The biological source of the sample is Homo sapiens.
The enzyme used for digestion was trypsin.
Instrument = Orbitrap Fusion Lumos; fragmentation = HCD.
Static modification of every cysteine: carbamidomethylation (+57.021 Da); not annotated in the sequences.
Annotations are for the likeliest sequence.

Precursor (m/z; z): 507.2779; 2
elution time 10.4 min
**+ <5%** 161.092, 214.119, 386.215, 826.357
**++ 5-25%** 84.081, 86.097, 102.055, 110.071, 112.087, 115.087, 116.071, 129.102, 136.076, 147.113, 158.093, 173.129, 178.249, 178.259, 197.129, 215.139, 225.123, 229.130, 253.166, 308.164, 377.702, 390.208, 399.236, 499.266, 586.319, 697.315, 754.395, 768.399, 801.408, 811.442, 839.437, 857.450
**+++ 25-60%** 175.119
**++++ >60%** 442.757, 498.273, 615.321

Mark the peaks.
  175.119 y1 +R
  390.208 y4 +GSA
  615.321 y6 +PQ
  308.164 y6 2+
  386.215 y7 2+ +R
  442.757 y8 2+ +L
  399.236 b3 +ELR
  768.399 b7
  839.437 b8 +A
  158.093 y1-NH3
  229.130 y2-NH3
  754.395 y7-NH3
  377.702 y7-NH3 2+
  225.123 b2-H2O
  102.055 a1
  215.139 a2
  811.442 a8
  498.273 p-H2O 2+
  86.097 Imm-L/I
  112.087 Imm-R-NH3

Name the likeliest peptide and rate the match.
ELRPQGSAR 99%

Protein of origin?
Zinc finger protein 593 (ZNF593, O00488), residues 34 to 42.

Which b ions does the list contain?
b3, b7 and b8.

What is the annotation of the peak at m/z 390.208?
The identity of the m/z 390.208 peak is y4: the last 4 residues (GSAR), charge 1+.